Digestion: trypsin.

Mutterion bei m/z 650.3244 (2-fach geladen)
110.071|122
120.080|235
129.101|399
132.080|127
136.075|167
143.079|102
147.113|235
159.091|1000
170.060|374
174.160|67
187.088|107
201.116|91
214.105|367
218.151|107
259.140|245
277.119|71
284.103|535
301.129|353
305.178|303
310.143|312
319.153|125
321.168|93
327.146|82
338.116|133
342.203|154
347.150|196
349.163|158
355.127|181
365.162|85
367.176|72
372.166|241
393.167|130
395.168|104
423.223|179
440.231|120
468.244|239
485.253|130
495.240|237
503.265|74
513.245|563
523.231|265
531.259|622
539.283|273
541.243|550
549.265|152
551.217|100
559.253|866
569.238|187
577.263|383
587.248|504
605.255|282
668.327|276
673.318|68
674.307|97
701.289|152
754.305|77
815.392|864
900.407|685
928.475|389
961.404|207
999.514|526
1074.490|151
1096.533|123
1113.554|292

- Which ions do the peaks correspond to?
  - 147.113: y1 +K
- 218.151: y2 +A
- 305.178: y3 +S
- 468.244: y4 +Y
- 539.283: y5 +A
- 668.327: y6 +E
- 815.392: y7 +F
- 928.475: y8 +L
- 999.514: y9 +A
- 1113.554: y10 +N
- 301.129: b2 +WN
- 372.166: b3 +A
- 485.253: b4 +L
- 129.101: y1-H2O
- 1096.533: y10-NH3
- 284.103: b2-NH3
- 120.080: Imm-F
- 136.075: Imm-Y
- 159.091: Imm-W

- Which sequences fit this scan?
  WNALFEAYSAK (secure)

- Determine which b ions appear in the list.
  b2, b3 and b4.

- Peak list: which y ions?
  y1, y2, y3, y4, y5, y6, y7, y8, y9 and y10.